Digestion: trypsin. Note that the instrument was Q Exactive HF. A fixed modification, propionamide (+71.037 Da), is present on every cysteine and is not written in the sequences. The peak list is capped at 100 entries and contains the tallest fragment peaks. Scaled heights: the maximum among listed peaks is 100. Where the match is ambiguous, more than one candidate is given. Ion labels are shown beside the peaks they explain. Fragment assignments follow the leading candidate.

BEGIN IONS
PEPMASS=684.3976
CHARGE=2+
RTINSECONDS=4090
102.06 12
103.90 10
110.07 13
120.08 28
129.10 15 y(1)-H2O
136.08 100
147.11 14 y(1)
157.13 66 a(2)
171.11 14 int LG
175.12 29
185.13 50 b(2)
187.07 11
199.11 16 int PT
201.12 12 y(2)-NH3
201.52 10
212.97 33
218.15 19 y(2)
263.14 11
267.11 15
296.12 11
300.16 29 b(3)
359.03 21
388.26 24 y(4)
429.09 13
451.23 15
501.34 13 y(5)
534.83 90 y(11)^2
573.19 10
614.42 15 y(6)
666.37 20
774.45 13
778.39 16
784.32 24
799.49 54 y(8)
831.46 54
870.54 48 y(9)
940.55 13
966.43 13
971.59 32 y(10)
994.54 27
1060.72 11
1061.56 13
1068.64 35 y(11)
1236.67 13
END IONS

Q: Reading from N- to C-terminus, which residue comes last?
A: The residue is lysine (K).

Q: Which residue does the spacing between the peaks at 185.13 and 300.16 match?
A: The match is aspartate (D): gap 115.03, residue mass 115.03.

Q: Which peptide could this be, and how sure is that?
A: ALDPTAGQLLGLAK, 99%

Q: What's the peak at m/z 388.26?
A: m/z 388.26 is assigned as y(4), that is, the last 4 residues (GLAK), charge 1+.

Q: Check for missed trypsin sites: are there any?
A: Missed cleavages: none.